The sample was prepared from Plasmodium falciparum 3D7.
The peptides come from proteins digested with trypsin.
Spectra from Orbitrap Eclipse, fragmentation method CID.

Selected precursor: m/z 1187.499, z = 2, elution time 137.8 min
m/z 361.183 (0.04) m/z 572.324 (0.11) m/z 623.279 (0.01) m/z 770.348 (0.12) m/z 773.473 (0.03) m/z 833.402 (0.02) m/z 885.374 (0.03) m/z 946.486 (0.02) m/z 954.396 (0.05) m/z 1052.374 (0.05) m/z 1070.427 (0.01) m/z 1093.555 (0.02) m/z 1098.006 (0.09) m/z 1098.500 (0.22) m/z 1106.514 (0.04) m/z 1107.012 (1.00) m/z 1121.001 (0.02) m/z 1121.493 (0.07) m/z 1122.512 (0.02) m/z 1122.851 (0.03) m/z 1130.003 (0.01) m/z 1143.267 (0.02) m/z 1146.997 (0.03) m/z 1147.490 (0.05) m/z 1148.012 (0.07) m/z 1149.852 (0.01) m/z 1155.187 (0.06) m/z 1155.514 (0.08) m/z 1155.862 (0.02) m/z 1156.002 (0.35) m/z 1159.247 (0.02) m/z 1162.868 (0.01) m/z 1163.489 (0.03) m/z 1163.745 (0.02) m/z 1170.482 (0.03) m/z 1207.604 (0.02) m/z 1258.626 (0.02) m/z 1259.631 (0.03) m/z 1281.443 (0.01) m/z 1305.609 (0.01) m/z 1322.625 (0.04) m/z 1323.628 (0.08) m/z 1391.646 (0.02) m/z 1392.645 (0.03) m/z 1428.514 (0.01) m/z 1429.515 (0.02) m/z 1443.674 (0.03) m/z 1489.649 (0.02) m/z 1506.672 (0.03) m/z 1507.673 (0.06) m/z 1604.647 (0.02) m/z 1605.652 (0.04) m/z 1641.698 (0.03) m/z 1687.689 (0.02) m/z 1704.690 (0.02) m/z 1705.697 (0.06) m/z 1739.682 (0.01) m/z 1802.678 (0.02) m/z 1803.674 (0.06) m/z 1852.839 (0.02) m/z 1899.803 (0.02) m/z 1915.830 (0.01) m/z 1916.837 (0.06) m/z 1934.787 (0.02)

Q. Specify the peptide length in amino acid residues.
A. The peptide is 17 residues long.

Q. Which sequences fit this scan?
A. {"(tmt)-INDM(ox)NLFNDS(ph)DFFDEGR": "99%"}

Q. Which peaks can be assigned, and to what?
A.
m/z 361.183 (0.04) [y3+] m/z 572.324 (0.11) [b3+] m/z 623.279 (0.01) [y5+] m/z 770.348 (0.12) [y6+] m/z 773.473 (0.03) [none] m/z 833.402 (0.02) [b5+] m/z 885.374 (0.03) [y7+] m/z 946.486 (0.02) [b6+] m/z 954.396 (0.05) [y8-H3PO4+] m/z 1052.374 (0.05) [y8+] m/z 1070.427 (0.01) [none] m/z 1093.555 (0.02) [b7+] m/z 1098.006 (0.09) [none] m/z 1098.500 (0.22) [none] m/z 1106.514 (0.04) [none] m/z 1107.012 (1.00) [none] m/z 1121.001 (0.02) [none] m/z 1121.493 (0.07) [none] m/z 1122.512 (0.02) [none] m/z 1122.851 (0.03) [none] m/z 1130.003 (0.01) [none] m/z 1143.267 (0.02) [none] m/z 1146.997 (0.03) [none] m/z 1147.490 (0.05) [none] m/z 1148.012 (0.07) [none] m/z 1149.852 (0.01) [none] m/z 1155.187 (0.06) [none] m/z 1155.514 (0.08) [none] m/z 1155.862 (0.02) [none] m/z 1156.002 (0.35) [none] m/z 1159.247 (0.02) [none] m/z 1162.868 (0.01) [none] m/z 1163.489 (0.03) [none] m/z 1163.745 (0.02) [none] m/z 1170.482 (0.03) [none] m/z 1207.604 (0.02) [b8+] m/z 1258.626 (0.02) [b9-CH4SO+] m/z 1259.631 (0.03) [b9-CH4SO+ isotope] m/z 1281.443 (0.01) [y10+] m/z 1305.609 (0.01) [b9-NH3+] m/z 1322.625 (0.04) [b9+] m/z 1323.628 (0.08) [none] m/z 1391.646 (0.02) [b10-H3PO4+] m/z 1392.645 (0.03) [none] m/z 1428.514 (0.01) [y11+] m/z 1429.515 (0.02) [y11+ isotope] m/z 1443.674 (0.03) [none] m/z 1489.649 (0.02) [none] m/z 1506.672 (0.03) [b11-H3PO4+] m/z 1507.673 (0.06) [none] m/z 1604.647 (0.02) [b11+] m/z 1605.652 (0.04) [b11+ isotope] m/z 1641.698 (0.03) [none] m/z 1687.689 (0.02) [none] m/z 1704.690 (0.02) [y14-H3PO4+] m/z 1705.697 (0.06) [none] m/z 1739.682 (0.01) [none] m/z 1802.678 (0.02) [y14+] m/z 1803.674 (0.06) [none] m/z 1852.839 (0.02) [none] m/z 1899.803 (0.02) [none] m/z 1915.830 (0.01) [b14-H3PO4+] m/z 1916.837 (0.06) [none] m/z 1934.787 (0.02) [none]

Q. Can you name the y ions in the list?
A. y3, y5, y6, y7, y8, y10, y11 and y14.